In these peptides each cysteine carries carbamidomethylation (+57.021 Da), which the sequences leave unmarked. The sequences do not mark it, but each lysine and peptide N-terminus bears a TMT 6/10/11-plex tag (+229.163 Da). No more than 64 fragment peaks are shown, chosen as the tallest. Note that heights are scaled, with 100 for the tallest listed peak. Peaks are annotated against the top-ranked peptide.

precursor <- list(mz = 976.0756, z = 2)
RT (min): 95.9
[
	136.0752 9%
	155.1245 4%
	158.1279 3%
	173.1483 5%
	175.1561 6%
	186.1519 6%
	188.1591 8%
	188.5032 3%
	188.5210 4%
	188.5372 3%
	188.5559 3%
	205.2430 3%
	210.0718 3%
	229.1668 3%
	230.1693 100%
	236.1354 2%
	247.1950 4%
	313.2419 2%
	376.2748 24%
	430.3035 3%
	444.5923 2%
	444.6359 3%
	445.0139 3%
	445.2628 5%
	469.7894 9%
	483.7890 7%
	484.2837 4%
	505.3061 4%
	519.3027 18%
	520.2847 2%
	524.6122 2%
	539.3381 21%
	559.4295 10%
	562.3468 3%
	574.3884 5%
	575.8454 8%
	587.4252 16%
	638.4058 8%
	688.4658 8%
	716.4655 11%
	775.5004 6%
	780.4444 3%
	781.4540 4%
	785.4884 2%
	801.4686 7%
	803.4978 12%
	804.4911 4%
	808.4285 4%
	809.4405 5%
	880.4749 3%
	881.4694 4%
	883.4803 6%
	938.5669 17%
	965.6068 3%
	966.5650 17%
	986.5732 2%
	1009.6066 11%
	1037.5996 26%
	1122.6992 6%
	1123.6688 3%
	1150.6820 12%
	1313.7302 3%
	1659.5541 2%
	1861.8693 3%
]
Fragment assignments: {"y1": 376.2748, "y2": 539.3381, "y3": 638.4058, "y4": 801.4686, "b1": 587.4252, "b2": 716.4655, "b3": 803.4978, "b4": 966.5650, "b5": 1037.5996, "b5++": 519.3027, "b6": 1150.6820, "b6++": 575.8454, "b3-H2O": 785.4884, "a1": 559.4295, "a3": 775.5004, "a4": 938.5669, "a5": 1009.6066, "a6": 1122.6992, "imm. Y": 136.0752, "whole tag": 230.1693, "b3 13C": 804.4911}
Proposed sequence: KESYAIYVYK
Confidence: 99%
Competing matches: nothing close
Mods: only the fixed ones | Chemical formula: C85[13C]12H150N15[15N]3O23 | Monoisotopic mass: 1950.1435 Da | Precursor mass error: -3.5 ppm | Share of listed intensity explained: 67% | Backbone bonds with an ion: 9 of 9 | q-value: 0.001 | Precursor neutral mass: 1950.137 Da | Residues the ladder does not order: none

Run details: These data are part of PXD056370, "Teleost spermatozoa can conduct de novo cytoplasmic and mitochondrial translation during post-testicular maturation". Biological source: Sparus aurata. Digestion was done with trypsin. Spectra were acquired by HCD fragmentation.